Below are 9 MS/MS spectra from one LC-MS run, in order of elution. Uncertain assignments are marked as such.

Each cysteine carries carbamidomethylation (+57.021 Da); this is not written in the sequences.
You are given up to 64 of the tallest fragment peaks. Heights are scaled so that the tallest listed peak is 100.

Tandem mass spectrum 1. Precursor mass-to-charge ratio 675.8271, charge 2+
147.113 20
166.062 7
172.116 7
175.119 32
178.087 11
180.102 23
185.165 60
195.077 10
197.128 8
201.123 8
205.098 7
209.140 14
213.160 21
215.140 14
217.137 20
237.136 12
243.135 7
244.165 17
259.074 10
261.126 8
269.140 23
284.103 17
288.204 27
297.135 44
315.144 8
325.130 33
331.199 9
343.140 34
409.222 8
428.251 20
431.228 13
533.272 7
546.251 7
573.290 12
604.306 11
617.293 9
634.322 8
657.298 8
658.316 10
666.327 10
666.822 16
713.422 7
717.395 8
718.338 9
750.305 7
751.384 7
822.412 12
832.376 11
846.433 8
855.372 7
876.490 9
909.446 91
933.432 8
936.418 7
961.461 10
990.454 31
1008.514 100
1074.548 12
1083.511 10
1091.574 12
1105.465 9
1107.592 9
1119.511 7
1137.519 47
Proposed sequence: QM[+15.9949]LDELAAETGR picked at isotope +1 - probable, 90%
Identified fragments: y1 (175.119); y5 (533.272); y6 (604.306); y7 (717.395); y8 (846.433); y9 (961.461); y10 (1074.548); b2-NH3 (259.074)

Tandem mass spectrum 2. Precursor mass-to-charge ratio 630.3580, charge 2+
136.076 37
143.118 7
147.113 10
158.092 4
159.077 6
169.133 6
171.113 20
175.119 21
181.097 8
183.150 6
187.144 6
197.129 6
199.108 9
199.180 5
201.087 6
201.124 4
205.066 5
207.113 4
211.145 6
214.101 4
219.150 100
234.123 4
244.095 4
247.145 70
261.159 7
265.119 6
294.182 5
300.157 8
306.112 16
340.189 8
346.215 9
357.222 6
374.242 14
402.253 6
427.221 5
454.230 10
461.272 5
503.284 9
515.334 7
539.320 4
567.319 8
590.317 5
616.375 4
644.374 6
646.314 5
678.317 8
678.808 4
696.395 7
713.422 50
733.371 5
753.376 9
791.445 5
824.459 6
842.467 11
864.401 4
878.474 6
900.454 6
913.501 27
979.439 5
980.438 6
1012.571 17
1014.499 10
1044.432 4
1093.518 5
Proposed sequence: VFVAEPLENLK picked at isotope +1 - secure, 99%
Identified fragments: y1 (147.113); y3 (374.242); y4 (503.284); y5 (616.375); y6 (713.422); y7 (842.467); y8 (913.501); y9 (1012.571); b2 (247.145); b3 (346.215); y6-NH3 (696.395); y7-H2O (824.459); a2 (219.150); int(VA-CO) (143.118); int(VA) (171.113); int(PL-CO) (183.150); int(AE) (201.087); int(PL) (211.145); int(EN) (244.095); int(VAE) (300.157); int(EPL) (340.189); int(PLEN) (454.230); int(PLENL) (567.319)

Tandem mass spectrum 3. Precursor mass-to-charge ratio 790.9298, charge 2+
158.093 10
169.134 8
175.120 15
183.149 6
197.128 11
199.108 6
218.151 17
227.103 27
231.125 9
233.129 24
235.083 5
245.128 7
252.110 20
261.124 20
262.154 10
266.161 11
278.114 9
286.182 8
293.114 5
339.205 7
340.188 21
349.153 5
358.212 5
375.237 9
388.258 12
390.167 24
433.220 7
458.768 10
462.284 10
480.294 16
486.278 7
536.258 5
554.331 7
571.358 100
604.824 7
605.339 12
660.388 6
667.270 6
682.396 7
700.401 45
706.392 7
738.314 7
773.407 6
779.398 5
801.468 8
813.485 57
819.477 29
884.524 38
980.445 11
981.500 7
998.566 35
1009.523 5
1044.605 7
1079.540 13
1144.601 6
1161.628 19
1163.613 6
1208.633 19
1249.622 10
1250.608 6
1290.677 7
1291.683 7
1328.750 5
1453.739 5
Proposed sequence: HNGNISLEDVIGIAK picked at isotope +1 - probable, 90%
Identified fragments: y2 (218.151); y4 (388.258); y10 (1044.605); y13 (1328.750); b2 (252.110); b5 (536.258); b9 (980.445); b12 (1249.622); b2-NH3 (235.083)

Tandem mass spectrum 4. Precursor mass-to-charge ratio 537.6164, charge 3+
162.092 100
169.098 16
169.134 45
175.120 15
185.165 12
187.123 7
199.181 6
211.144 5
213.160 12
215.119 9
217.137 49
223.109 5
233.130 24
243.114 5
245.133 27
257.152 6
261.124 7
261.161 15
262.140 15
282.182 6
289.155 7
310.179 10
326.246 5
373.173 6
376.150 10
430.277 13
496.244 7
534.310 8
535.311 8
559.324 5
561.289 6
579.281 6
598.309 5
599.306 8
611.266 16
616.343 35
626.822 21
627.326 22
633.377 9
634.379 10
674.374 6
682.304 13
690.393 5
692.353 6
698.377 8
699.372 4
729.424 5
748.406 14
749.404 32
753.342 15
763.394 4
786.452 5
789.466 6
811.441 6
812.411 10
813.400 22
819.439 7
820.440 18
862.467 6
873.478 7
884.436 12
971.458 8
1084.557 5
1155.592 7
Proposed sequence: LMLPALCHLAVEDK picked at isotope +1 - probable, 90%
Identified fragments: y2 (262.140); y5 (561.289); y6 (674.374); y7 (811.441); y8 (971.458); y9 (1084.557); y10 (1155.592); y11^2+ (626.822); b2 (245.133); y3-H2O (373.173); a2 (217.137); y11^2+ isotope (627.326)

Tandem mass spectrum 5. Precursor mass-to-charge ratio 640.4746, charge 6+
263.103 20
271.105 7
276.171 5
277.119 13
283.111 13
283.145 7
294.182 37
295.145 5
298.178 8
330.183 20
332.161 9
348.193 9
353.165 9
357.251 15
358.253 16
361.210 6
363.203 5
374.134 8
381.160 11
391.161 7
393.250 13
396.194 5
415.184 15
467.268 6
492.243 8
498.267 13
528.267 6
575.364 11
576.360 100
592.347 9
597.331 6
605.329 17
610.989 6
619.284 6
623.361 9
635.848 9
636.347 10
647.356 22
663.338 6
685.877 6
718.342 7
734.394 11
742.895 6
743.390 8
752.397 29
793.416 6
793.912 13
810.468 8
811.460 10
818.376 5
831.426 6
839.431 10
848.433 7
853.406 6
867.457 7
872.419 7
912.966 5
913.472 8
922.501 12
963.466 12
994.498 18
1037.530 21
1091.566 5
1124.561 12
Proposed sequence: LTTFFENFEFDASNSVYFSKEEIKN[+0.9840]NHVHDVK picked at isotope +1 - favoured, 80%; or LTTFFENFEFDASNSVYFSKEEIKNN[+0.9840]HVHDVK picked at isotope +1 - outside chance, 10%
Identified fragments, taking the likeliest candidate: y3 (361.210); y4 (498.267); y5 (597.331); y6 (734.394); y7 (848.433); y8 (963.466); y9 (1091.566); y14^2+ (839.431); y15^2+ (912.966); y16^2+ (994.498); y16^3+ (663.338); b7 (853.406); y7-NH3 (831.426); b3-H2O (298.178); y15^2+ isotope (913.472)

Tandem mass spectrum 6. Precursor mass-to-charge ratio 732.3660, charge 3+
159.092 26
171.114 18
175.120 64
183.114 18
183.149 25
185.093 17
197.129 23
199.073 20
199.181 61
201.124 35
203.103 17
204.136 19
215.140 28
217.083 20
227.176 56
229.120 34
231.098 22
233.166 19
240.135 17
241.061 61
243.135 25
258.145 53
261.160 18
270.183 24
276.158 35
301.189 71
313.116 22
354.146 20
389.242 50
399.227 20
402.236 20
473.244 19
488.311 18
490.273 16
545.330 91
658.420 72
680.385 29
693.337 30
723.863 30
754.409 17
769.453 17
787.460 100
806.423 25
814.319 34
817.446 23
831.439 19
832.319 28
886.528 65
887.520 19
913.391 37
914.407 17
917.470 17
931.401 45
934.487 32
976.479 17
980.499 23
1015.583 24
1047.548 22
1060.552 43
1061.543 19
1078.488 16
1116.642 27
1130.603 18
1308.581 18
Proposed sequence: ESNEEKDVFTEVEIGVLEK picked at isotope +1 - secure, 99%
Identified fragments: y2 (276.158); y3 (389.242); y4 (488.311); y5 (545.330); y6 (658.420); y7 (787.460); y8 (886.528); y9 (1015.583); y10 (1116.642); b2 (217.083); b7 (832.319); b8 (931.401); b9 (1078.488); b11 (1308.581); y2-H2O (258.145); y7-H2O (769.453); y17-H2O^2+ (980.499); b2-H2O (199.073); b3-H2O (313.116); b7-H2O (814.319); b8-H2O (913.391); int(IGV) (270.183); int(VEIG) (399.227); int(KDVF) (490.273)

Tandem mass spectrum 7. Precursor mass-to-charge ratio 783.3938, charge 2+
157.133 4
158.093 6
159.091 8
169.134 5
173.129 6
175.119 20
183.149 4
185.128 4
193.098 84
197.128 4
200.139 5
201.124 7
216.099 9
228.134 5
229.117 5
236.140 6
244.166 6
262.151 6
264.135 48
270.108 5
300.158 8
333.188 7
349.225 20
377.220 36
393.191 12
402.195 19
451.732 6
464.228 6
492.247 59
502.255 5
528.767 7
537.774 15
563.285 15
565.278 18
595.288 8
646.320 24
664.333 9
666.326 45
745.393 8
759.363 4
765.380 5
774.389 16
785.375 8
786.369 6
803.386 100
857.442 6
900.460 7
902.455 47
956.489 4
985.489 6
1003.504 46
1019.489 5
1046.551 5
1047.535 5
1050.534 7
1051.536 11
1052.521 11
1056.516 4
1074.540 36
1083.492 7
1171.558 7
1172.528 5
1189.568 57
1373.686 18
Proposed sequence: unidentified

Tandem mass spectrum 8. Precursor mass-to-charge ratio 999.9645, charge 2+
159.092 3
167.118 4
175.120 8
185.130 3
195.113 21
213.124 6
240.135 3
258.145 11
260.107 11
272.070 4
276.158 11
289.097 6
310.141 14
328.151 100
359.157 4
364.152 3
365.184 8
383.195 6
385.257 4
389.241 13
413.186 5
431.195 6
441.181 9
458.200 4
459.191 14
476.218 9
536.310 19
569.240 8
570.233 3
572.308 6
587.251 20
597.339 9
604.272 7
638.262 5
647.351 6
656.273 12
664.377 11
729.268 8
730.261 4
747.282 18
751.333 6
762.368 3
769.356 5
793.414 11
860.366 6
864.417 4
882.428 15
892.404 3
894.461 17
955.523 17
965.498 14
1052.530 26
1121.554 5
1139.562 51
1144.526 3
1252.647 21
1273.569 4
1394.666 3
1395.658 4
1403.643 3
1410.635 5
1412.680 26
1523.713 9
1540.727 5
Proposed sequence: [+42.0106]-LGDMQCLSSATEQFLEK - favoured, 65%
Identified fragments: y2 (276.158); y3 (389.241); y4 (536.310); y6 (793.414); y7 (894.461); y8 (965.498); y9 (1052.530); y10 (1139.562); y11 (1252.647); y12 (1412.680); y13 (1540.727); b2 (213.124); b3 (328.151); b4 (459.191); b5 (587.251); b6 (747.282); b7 (860.366); y2-H2O (258.145); y10-H2O (1121.554); y12-H2O (1394.666); y12-NH3 (1395.658); y13-NH3 (1523.713); b2-H2O (195.113); b3-H2O (310.141); b4-H2O (441.181); b5-H2O (569.240); b6-H2O (729.268); b6-NH3 (730.261); a2 (185.130); a4 (431.195); int(MQ) (260.107); int(QC) (289.097); int(TEQ) (359.157)

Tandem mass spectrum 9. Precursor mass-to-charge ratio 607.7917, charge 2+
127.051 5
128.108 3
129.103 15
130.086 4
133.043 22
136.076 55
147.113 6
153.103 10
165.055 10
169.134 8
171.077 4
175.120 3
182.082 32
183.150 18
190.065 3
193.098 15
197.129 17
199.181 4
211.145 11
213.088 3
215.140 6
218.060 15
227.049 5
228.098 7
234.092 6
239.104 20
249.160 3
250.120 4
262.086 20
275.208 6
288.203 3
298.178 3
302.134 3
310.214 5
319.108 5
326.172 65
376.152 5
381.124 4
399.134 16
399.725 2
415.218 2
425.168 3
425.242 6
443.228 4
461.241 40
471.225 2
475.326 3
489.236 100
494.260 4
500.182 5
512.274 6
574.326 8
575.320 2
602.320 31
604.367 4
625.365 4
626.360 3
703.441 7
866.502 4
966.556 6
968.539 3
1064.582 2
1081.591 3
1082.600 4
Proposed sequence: [+26.0157]-LGEYLITCGY - probable, 90%
Identified fragments: y1 (182.082); y2 (239.104); y3 (399.134); y4 (500.182); b2 (197.129); b3 (326.172); b4 (489.236); b5 (602.320); y3-H2O (381.124); b4-H2O (471.225); a2 (169.134); a3 (298.178); a4 (461.241); a5 (574.326); int(CG-CO) (190.065); int(IT) (215.140); int(CG) (218.060); int(TC-CO) (234.092); int(TC) (262.086); int(TCG) (319.108); C(cam) immonium (133.043); Y immonium (136.076)

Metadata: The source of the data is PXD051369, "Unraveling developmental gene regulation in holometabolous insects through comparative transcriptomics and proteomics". The sample analysed here came from Bombyx mori. Cryo-milled whole animals lysed in LDS/DTT, short NuPAGE gel run, in-gel trypsin digestion, C18 StageTips; 50 cm C18 nanoLC, Orbitrap Exploris 480, positive mode, top-20 DDA; MaxQuant LFQ. Cleavage enzyme: trypsin. Note that the data were acquired on Orbitrap Exploris 480 with HCD fragmentation.